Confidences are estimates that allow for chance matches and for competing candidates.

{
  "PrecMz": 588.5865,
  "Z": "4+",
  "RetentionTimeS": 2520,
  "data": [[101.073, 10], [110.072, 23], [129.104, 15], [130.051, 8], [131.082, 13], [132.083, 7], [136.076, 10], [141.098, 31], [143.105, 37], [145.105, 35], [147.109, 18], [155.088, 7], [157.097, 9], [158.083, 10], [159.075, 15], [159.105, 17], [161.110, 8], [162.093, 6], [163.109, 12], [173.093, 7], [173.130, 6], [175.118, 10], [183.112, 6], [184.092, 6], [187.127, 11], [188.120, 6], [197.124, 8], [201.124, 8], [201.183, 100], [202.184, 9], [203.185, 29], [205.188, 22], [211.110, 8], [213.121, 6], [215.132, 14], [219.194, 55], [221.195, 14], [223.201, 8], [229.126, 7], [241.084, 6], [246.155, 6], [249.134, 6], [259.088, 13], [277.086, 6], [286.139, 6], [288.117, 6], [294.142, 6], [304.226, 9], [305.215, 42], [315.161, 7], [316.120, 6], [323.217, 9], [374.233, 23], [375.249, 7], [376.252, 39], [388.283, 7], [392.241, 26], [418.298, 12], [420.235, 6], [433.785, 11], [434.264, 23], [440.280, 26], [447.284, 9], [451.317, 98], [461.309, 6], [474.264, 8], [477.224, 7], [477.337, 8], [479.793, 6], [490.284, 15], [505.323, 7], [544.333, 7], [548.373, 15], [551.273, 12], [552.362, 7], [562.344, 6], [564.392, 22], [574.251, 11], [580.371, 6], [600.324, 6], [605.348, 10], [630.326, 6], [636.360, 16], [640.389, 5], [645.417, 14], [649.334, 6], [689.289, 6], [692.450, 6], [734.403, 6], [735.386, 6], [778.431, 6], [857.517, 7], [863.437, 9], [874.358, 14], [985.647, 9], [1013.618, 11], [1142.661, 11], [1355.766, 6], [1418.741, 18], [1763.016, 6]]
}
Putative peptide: [iTRAQ8plex]-EK[iTRAQ8plex]FEEM[Oxidation]IQQIK[iTRAQ8plex] (confidence 0.90)
Matched intensity: 19%; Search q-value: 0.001; Source protein: T-complex protein 1 subunit epsilon (CCT5, P48643); Observed mass: 2350.317 Da; Residues whose order the peaks leave open: E1-K2, I7-Q8
Peak labels: 451.317 -> y1, 564.392 -> y2, 692.450 -> y3, 605.348 -> y7^2+, 433.785 -> b2^2+, 1013.618 -> b3, 1142.661 -> b4, 636.360 -> b5^2+, 1418.741 -> b6, 734.403 -> y9-H2O^2+, 985.647 -> a3, 305.215 -> tag ion

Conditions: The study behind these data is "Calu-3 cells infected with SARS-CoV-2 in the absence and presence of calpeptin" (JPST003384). In terms of species, the sample is from Homo sapiens. Digest: trypsin. Instrument for these spectra: TripleTOF 5600.